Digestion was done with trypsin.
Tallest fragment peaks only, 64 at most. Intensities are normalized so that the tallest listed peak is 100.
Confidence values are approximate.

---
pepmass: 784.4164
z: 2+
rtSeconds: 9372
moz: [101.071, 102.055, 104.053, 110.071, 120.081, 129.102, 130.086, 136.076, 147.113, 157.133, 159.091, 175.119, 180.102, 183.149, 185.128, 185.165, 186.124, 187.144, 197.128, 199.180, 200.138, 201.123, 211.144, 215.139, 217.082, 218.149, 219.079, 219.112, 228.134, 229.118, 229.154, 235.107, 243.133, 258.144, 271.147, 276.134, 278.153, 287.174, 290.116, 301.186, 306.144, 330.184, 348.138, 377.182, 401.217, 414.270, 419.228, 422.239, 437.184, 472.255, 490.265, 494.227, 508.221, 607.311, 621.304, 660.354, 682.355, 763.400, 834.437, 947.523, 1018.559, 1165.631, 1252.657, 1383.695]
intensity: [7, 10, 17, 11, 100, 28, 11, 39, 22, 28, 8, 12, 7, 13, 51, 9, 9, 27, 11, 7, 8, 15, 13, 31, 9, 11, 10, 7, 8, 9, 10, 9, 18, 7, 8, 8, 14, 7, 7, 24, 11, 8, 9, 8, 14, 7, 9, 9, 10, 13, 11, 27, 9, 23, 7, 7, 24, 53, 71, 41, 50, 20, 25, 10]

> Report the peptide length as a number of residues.
Its length is 15 residues.

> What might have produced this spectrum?
IAMSFAIAGLVSEMK (98%)

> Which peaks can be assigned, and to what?
E immonium 102.06
M immonium 104.05
F immonium 120.08
y1-H2O 129.10
y1-NH3 130.09
y1 147.11
a2 157.13
b2 185.13
internal SE 217.08
internal MS 219.08
internal FA 219.11
internal SF 235.11
y2 278.15
internal AMS 290.12
internal SFA 306.14
internal SFAI 419.23
internal AMSF 437.18
y4 494.23
b6 621.30
y7 763.40
y8 834.44
y9 947.52
y10 1018.56
y11 1165.63
y12 1252.66
y13 1383.70

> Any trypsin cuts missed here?
Missed sites: 0.

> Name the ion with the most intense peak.
Peak at m/z 120.081, assigned F immonium: the immonium ion of phenylalanine.